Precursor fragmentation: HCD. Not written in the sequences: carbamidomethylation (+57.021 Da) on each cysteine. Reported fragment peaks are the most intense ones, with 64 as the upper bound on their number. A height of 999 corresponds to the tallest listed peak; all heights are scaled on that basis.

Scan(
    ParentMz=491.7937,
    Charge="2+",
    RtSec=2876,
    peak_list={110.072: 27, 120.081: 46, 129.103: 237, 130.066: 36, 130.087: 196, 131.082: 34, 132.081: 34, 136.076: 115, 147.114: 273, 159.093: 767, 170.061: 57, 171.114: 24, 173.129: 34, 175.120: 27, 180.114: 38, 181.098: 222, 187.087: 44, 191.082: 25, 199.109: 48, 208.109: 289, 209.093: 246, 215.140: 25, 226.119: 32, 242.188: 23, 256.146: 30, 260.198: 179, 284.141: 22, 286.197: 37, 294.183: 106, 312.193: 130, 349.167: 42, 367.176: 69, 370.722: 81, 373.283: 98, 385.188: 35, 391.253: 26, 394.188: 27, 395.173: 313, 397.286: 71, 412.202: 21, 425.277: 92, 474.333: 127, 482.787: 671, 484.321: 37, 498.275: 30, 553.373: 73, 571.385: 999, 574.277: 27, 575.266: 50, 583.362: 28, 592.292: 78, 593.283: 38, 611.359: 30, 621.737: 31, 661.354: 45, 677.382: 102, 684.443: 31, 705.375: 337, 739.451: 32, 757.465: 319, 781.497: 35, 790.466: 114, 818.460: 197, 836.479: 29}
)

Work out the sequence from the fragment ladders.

Converting the precursor at m/z 491.7937 (2+) to neutral mass gives 981.573 Da.

y ladder, read from the C-terminal end, beginning with water plus a proton (19.018):
y1 147.114: +128.096 = K
y2 260.198: +113.084 = L/I
y3 373.283: +113.085 = L/I
y4 474.333: +101.050 = T
y5 571.385: +97.052 = P
y6 757.465: +186.080 = W
From the end of the y ladder to the whole peptide (MH+): 225.12 = a gap (could be P + Q, in either order)

b series, reading in from the N-terminus, initial value a proton (1.007):
b2 226.119: +225.112 = a gap (could be P + Q, in either order)
b3 412.202: +186.083 = W
b? 836.479: +424.277 = a gap, left open
Subtract the last b ion from the whole peptide (MH+, less water): 128.09 = K

Combined: <225.112>WPTLLK. These steps give only the mass of each gap. L stands for leucine or isoleucine, which have the same mass.

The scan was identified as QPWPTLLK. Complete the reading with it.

225.112 Da is QP, whose residues add up to 225.111.
The whole peptide comes to 981.565 Da, against 981.573 measured.

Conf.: 99%
Annotation:
m/z 571.385: y5
m/z 159.093: Imm-W
m/z 482.787: p-18(2+)
m/z 705.375: b6-18
m/z 757.465: y6
m/z 395.173: b3-17
m/z 208.109: b2-18
m/z 147.114: y1
m/z 209.093: b2-17
m/z 129.103: y1-18
m/z 181.098: PT-18 internal
m/z 818.460: b7-18
m/z 130.087: y1-17
m/z 260.198: y2
m/z 312.193: PTL internal
m/z 474.333: y4
m/z 294.183: PTL-18 internal
m/z 373.283: y3
m/z 425.277: PTLL internal
m/z 370.722: y6-17(2+)
m/z 592.292: b5-18
m/z 553.373: y5-18
m/z 367.176: WPT-18 internal
m/z 199.109: PT internal
m/z 286.197: y5(2+)
m/z 385.188: WPT internal
m/z 739.451: y6-18
m/z 226.119: b2
m/z 256.146: PW-28 internal
m/z 498.275: WPTL internal
m/z 836.479: b7
m/z 394.188: b3-18
m/z 215.140: TL internal
m/z 171.114: PT-28 internal
m/z 242.188: y2-18
m/z 284.141: PW internal
m/z 412.202: b3